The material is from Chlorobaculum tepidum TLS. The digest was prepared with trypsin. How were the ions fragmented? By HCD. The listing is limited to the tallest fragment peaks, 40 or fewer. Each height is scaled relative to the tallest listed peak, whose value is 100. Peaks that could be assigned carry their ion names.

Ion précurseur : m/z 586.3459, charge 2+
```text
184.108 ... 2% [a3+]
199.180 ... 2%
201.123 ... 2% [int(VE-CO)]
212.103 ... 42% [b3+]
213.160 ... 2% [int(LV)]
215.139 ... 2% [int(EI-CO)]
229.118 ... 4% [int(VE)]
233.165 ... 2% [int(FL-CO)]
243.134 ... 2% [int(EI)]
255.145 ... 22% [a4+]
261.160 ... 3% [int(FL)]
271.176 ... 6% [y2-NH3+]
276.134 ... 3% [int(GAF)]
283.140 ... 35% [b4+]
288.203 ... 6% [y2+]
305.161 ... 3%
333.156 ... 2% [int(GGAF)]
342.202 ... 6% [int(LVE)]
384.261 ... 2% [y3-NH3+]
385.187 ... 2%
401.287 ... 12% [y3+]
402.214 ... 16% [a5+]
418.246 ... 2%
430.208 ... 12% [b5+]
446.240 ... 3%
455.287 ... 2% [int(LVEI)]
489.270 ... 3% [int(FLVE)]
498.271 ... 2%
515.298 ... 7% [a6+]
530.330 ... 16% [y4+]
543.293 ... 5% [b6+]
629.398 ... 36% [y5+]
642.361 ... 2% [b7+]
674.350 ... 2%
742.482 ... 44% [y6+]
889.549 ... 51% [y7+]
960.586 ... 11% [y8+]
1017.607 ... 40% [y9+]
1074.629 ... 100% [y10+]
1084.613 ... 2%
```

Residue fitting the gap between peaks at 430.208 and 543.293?
Peak-to-peak difference 113.085; matches leucine or isoleucine (L/I), residue mass 113.084.

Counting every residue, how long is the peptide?
11 residues in total.

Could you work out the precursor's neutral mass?
Applying (m/z − 1.00728) × 2 yields 1170.677 Da.

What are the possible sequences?
#1 PGGAFLVEILR - secure